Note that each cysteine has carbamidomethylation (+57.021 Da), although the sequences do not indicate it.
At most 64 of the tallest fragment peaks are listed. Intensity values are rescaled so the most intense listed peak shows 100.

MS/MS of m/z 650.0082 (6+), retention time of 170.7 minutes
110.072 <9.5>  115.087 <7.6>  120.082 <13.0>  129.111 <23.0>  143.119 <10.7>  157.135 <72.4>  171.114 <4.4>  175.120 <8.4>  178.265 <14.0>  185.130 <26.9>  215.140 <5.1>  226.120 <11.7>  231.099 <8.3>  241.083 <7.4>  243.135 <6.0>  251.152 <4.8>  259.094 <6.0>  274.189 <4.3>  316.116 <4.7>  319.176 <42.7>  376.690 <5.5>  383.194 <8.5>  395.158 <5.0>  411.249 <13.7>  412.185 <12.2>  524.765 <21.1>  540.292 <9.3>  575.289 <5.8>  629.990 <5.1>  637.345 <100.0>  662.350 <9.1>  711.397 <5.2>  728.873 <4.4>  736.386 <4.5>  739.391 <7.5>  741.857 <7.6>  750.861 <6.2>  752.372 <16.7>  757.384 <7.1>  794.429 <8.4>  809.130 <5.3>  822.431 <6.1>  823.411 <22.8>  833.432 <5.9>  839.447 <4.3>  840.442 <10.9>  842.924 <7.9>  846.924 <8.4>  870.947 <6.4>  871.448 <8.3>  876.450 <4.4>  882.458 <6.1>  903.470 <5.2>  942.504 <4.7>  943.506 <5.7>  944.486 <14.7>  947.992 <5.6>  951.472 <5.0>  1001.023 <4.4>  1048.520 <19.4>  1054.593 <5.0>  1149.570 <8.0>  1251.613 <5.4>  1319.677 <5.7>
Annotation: y1 +R 175.120 | y2 +V 274.189 | y3 +H 411.249 | y4 +E 540.292 | y5 +P 637.345 | y5^2 319.176 | y6 +D 752.372 | y6^2 376.690 | y7 +A 823.411 | y8 +Q 951.472 | y9 +P 1048.520 | y9^2 524.765 | y10 +T 1149.570 | y10^2 575.289 | y12 +GI 1319.677 | y16^2 870.947 | y17^2 +F 944.486 | y17^3 629.990 | y18^2 +I 1001.023 | b2 +AL 185.130 | b13^2 728.873 | b14^2 +G 757.384 | b16^2 +NG 842.924 | b18^2 +PL 947.992 | a2 157.135 | GI-CO internal 143.119 | GI internal 171.114 | IT internal 215.140 | PQ internal 226.120 | EE-CO internal 231.099 | EE-H2O internal 241.083 | LE internal 243.135 | LH internal 251.152 | EE internal 259.094 | EEG internal 316.116 | PQAD internal 412.185 | immonium H 110.072 | immonium F 120.082 | y16^2 13C 871.448
Leading candidate: ALEEGIDDILHHLGNGPLIFNLGHGITPQADPEHVR
Certainty: high, 99%
Molecular formula: C173H268N50O53 | Calculated monoisotopic mass: 3893.9813 Da | Error: +6.2 ppm | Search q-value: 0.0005 | Observed mass: 3894.006 Da | Stretches of unproven order: A1-L2, E3-L13, N15-G16, P17-L18, N21-H24, G25-I26

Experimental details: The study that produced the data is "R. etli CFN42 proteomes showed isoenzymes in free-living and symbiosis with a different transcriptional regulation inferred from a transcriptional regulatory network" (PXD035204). Source species: Rhizobium etli CFN 42. Recorded for this sample: strain: CFN42; material: bacteroids from root nodules; setting: symbiosis with Phaseolus vulgaris; time: 18 days post-inoculation. Enzyme: trypsin. Mass spectrometer LTQ, fragmentation HCD.